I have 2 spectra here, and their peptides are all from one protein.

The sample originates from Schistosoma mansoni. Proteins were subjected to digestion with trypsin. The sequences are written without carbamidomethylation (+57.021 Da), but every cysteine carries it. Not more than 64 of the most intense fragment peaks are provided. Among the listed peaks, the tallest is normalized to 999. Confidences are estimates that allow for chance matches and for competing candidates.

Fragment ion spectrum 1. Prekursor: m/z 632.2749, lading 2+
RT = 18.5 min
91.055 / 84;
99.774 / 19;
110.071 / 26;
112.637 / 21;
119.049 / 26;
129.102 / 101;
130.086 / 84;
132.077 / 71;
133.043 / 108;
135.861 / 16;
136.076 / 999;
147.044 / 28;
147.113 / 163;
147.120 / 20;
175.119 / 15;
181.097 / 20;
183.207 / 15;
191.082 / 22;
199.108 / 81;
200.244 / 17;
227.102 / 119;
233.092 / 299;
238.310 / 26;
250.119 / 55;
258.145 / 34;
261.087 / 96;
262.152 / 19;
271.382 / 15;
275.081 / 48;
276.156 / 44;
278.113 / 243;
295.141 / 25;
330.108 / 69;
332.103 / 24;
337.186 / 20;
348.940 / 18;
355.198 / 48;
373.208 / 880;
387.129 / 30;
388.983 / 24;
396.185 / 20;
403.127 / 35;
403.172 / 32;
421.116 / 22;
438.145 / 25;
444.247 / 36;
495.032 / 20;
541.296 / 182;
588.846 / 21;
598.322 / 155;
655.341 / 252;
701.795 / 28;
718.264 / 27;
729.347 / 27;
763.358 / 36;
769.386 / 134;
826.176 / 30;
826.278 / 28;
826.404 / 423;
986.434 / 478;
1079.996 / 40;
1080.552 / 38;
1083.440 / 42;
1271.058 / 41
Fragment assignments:
* 129.102 = y1-H2O
* 130.086 = y1-NH3
* 133.043 = C(cam) immonium
* 136.076 = Y immonium
* 147.113 = y1
* 199.108 = PE-CO internal
* 227.102 = PE internal
* 250.119 = a2
* 258.145 = y2-H2O
* 261.087 = b2-NH3
* 275.081 = NC internal
* 276.156 = y2
* 278.113 = b2
* 332.103 = NCG internal
* 355.198 = y3-H2O
* 373.208 = y3
* 421.116 = b3-NH3
* 438.145 = b3
* 444.247 = y4
* 541.296 = y5
* 598.322 = y6
* 655.341 = y7
* 769.386 = y8
* 826.404 = y9
* 986.434 = y10
Proposed peptides:
- YNCGNGGPAPEK, probability 99%

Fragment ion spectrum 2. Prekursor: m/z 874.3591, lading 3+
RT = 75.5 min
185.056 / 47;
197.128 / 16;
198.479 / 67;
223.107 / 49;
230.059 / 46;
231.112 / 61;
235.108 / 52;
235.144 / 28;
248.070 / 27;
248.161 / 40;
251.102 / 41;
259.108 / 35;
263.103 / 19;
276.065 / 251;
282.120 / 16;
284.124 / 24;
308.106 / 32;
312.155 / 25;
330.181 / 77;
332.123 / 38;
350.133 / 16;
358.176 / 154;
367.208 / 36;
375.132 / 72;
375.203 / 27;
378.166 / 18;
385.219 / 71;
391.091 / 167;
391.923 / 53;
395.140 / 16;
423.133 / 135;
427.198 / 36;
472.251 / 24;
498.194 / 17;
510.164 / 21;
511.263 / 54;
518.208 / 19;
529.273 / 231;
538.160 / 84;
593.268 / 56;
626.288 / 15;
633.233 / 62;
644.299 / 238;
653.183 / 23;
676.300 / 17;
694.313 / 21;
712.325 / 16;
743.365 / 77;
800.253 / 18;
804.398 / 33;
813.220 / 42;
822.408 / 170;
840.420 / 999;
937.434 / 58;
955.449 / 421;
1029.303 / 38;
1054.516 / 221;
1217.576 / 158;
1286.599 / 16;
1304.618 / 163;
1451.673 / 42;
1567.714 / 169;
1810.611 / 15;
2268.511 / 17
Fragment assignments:
* 197.128 = PV internal
* 223.107 = SY-CO internal
* 231.112 = a2
* 235.108 = FS internal
* 248.070 = CD-CO internal
* 248.161 = y2
* 251.102 = SY internal
* 259.108 = b2
* 263.103 = DF internal
* 276.065 = CD internal
* 282.120 = GSH internal
* 308.106 = FC internal
* 312.155 = VDP internal
* 330.181 = a3
* 332.123 = DFS-H2O internal
* 350.133 = DFS internal
* 358.176 = b3
* 367.208 = y3-H2O
* 375.132 = VCD internal
* 378.166 = YVD internal
* 385.219 = y3
* 391.091 = CDD internal
* 423.133 = CDF internal
* 472.251 = y4
* 511.263 = y5-H2O
* 518.208 = b4
* 529.273 = y5
* 538.160 = DFCD internal
* 593.268 = PVDGSH internal
* 626.288 = y6-H2O
* 633.233 = b5
* 644.299 = y6
* 743.365 = y7
* 822.408 = y8-H2O
* 840.420 = y8
* 937.434 = y9-H2O
* 955.449 = y9
* 1054.516 = y10
* 1217.576 = y11
* 1286.599 = y12-H2O
* 1304.618 = y12
* 1451.673 = y13
Proposed peptides:
- (pyro)-QFVCDFCDDFSYVDPVDGSHTK, probability 99%

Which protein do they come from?
phosphoglucomutase (alpha-D-glucose-1,6-bisphosphate-dependent) (A0A5K4FE41).

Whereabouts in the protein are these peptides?
YNCGNGGPAPEK (331-342), QFVCDFCDDFSYVDPVDGSHTK (675-696).

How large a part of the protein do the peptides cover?
Coverage: 34 of 772 residues, 4%.